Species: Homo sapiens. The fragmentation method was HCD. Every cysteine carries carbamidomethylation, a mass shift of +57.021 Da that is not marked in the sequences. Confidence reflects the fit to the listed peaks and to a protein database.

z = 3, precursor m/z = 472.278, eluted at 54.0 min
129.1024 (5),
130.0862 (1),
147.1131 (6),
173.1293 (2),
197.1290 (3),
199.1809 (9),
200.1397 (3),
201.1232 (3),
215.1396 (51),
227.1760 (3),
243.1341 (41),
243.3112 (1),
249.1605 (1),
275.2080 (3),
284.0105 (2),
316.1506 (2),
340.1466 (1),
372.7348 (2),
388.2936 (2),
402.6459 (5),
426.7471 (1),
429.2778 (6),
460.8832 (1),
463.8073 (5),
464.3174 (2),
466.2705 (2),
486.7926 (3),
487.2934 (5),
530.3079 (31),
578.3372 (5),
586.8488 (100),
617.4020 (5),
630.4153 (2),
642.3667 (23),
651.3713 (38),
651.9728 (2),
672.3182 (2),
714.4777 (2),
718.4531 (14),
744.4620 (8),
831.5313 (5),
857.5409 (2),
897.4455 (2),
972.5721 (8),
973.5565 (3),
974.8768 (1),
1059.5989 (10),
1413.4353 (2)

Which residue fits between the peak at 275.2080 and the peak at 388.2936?
Spacing 113.0856 -> leucine or isoleucine (L/I), residue mass 113.0841.

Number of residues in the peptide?
It contains 12 residues.

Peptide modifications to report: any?
Modifications to report: none.

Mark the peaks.
| m/z | ion |
|---|---|
| 129.10 | y_1-H2O |
| 130.09 | y_1-NH3 |
| 147.11 | y_1 |
| 173.13 | int. IS-CO |
| 199.18 | int. LL-CO |
| 201.12 | int. IS |
| 215.14 | a_2 |
| 227.18 | int. LL |
| 243.13 | b_2 |
| 275.21 | y_2 |
| 316.15 | int. ISD |
| 372.73 | y_6(2+) |
| 388.29 | y_3 |
| 429.28 | y_7(2+) |
| 466.27 | prec-H2O(3+) |
| 486.79 | y_8(2+) |
| 530.31 | y_9(2+) |
| 578.34 | y_10-NH3(2+) |
| 586.85 | y_10(2+) |
| 630.42 | y_5 |
| 642.37 | y_11-H2O(2+) |
| 651.37 | y_11(2+) |
| 744.46 | y_6 |
| 857.54 | y_7 |
| 972.57 | y_8 |
| 1059.60 | y_9 |

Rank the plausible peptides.
LEISDLNELLKK
Confidence: 0.99

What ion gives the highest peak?
m/z 586.8488 is labelled y_10(2+), which refers to the last 10 residues (ISDLNELLKK), charge 2+.